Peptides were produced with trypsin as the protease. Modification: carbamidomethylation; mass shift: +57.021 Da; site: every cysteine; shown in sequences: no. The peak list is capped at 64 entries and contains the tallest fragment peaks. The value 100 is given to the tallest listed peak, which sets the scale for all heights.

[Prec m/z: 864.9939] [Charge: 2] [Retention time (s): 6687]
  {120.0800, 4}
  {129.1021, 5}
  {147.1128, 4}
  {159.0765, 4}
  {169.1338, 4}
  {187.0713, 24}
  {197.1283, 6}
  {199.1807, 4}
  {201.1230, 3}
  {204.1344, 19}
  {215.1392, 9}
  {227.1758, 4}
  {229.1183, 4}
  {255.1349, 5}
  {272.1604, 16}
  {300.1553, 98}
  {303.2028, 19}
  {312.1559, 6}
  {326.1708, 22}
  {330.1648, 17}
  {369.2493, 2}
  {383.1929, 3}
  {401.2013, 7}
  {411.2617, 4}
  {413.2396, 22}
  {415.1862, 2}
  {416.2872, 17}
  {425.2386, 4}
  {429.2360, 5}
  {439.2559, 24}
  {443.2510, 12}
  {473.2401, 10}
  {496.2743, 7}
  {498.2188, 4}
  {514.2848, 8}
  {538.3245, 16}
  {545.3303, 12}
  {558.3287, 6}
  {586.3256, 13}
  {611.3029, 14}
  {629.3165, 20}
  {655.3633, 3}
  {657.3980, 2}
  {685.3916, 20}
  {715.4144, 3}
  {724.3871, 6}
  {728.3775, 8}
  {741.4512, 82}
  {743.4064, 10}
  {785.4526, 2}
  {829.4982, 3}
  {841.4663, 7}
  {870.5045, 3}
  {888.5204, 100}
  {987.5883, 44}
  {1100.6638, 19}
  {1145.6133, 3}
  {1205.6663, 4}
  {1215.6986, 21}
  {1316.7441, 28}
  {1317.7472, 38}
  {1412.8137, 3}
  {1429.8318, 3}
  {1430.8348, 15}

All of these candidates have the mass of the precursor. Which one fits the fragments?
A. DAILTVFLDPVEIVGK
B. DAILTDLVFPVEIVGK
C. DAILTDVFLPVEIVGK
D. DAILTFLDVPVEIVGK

The answer is B, DAILTDLVFPVEIVGK. How many b and y ions does each candidate match? 14 for A, 19 for B, 17 for C and 14 for D.

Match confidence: 0.99
Labelled peaks: 120.0800 [F immonium], 129.1021 [y1-H2O], 147.1128 [y1], 159.0765 [a2], 169.1338 [internal PV-CO], 187.0713 [b2], 197.1283 [internal PV], 199.1807 [internal IL-CO], 201.1230 [internal DL-CO], 204.1344 [y2], 215.1392 [internal LT], 227.1758 [internal IL], 229.1183 [internal DL], 272.1604 [a3], 300.1553 [b3], 303.2028 [y3], 312.1559 [internal LTD-H2O], 326.1708 [internal PVE], 330.1648 [internal LTD], 413.2396 [b4], 416.2872 [y4], 429.2360 [internal TDLV], 439.2559 [internal PVEI], 443.2510 [internal ILTD], 473.2401 [internal FPVE], 496.2743 [b5-H2O], 514.2848 [b5], 538.3245 [internal PVEIV], 545.3303 [y5], 611.3029 [b6-H2O], 629.3165 [b6], 715.4144 [y13 2+], 724.3871 [b7-H2O], 741.4512 [y7], 841.4663 [b8], 870.5045 [y8-H2O], 888.5204 [y8], 987.5883 [y9], 1100.6638 [y10], 1215.6986 [y11], 1316.7441 [y12], 1317.7472 [y12 isotope], 1412.8137 [y13-NH3], 1429.8318 [y13]